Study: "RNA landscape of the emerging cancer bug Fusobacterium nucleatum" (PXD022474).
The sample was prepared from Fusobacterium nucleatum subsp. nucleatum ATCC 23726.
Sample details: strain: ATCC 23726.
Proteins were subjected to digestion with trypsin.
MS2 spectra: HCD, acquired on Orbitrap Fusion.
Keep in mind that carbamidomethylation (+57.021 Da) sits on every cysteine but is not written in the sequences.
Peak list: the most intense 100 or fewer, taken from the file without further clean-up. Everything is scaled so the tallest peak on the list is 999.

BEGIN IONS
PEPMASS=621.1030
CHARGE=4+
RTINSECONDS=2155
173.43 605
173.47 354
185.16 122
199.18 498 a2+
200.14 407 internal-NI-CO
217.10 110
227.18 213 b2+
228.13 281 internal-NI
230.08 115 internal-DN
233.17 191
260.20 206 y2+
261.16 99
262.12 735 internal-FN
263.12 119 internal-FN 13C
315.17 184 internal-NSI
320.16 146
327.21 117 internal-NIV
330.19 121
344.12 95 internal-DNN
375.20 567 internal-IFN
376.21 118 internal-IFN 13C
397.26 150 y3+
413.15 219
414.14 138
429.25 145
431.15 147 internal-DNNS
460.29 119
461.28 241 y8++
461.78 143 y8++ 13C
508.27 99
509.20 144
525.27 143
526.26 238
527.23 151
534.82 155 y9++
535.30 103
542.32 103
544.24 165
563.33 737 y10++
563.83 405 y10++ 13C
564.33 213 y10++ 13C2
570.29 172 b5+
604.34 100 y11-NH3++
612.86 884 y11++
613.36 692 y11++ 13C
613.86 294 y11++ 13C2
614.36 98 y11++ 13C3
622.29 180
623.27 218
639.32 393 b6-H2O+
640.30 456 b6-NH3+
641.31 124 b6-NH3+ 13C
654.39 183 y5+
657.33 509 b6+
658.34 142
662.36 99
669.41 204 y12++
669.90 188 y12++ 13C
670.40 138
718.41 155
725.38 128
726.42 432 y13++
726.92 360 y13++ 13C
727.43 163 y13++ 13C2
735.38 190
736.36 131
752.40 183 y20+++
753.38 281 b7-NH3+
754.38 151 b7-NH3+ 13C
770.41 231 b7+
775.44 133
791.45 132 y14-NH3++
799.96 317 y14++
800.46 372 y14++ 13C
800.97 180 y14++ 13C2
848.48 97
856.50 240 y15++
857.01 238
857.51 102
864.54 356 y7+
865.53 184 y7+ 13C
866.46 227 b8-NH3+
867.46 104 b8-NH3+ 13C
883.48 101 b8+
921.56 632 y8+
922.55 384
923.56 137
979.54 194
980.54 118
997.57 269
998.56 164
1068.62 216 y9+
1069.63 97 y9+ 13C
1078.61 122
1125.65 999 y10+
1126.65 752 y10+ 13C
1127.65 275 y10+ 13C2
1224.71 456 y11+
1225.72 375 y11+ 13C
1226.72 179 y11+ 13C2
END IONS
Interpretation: LIDNNSIIFNIVGFGPLKEHLK
Assignment confidence: confident, 99%
Theoretical neutral mass: 2480.3791 Da
Precursor mass error: +1.5 ppm
Matched intensity: 73%
Bonds covered: 15 of 21
Protein: Glycosyltransferase, group 1 family protein (HMPREF0397_1952, D5RFG7)
Position in protein: 244-265
Organism: Fusobacterium nucleatum
Precursor neutral mass: 2480.383 Da